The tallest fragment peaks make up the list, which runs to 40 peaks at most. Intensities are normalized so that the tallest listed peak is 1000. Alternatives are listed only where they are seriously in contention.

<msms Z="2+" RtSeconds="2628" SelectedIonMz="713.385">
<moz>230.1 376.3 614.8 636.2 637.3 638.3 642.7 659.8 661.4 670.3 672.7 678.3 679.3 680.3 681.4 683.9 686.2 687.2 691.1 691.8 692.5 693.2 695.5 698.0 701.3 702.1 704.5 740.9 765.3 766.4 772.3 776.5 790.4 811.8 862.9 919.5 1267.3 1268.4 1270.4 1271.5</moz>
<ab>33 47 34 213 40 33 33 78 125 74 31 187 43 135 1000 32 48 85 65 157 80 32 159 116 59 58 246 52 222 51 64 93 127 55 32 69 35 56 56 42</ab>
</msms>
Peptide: (tmt)-GSFDEPTSK(tmt)
Probability correct: 0.99
Modified residues: a TMT 6/10/11-plex tag on the N-terminus and a TMT 6/10/11-plex tag on K9; Formula: C57[13C]8H102N12[15N]2O21; Bonds covered: 3 of 8; Protein: cGMP-dependent protein kinase 2 (PRKG2, Q13237); Taxon: Homo sapiens
Explained peaks:
y1 376.3
b4 636.2
b4 13C 637.3
y4 661.4
p-H2O++ 704.5
b5 765.3
b5 13C 766.4
y5-H2O 772.3
y5 790.4

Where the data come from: organism=Homo sapiens. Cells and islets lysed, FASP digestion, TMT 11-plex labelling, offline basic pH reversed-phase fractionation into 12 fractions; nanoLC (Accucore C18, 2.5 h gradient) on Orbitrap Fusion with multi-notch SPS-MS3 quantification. Experimental condition: run type: fraction series; material: hiPSC-derived pancreatic endocrine cells and adult pancreatic islets (mixed in TMT pool); extract: basic pH reversed-phase peptide fraction. Digestion was done with trypsin. Instrument = Orbitrap Fusion; fragmentation = CID. Expect fragment mass errors of up to 0.5 m/z.